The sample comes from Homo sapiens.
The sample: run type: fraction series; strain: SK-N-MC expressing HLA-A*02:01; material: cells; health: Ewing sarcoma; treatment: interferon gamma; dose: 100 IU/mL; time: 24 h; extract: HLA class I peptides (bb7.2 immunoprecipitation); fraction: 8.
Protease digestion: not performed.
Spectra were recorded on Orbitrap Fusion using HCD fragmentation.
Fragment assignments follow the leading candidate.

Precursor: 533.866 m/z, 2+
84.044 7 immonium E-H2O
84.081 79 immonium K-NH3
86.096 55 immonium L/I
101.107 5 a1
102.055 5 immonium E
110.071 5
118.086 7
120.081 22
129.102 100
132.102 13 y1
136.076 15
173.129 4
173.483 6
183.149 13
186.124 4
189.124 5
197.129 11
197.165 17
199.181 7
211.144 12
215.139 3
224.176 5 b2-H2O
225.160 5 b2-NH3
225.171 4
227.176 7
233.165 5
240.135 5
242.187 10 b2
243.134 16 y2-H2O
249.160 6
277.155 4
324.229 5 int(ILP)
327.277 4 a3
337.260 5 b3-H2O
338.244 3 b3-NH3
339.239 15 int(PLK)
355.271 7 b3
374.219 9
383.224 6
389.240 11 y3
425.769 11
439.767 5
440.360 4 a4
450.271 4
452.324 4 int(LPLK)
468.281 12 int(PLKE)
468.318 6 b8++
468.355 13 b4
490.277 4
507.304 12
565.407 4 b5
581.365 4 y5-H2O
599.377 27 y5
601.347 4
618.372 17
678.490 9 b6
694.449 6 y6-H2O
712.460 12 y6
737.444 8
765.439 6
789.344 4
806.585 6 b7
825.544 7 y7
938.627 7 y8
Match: KLILPLKEI
Confidence: 99%
Other contenders: none
Molecular formula: C52H95N11O12
Explained intensity: 51%
Bond coverage: 8 of 8
Source protein: Small subunit processome component 20 homolog (UTP20, O75691)
Location: 1979-1987
Taxon: Homo sapiens
Order not shown by the fragments: none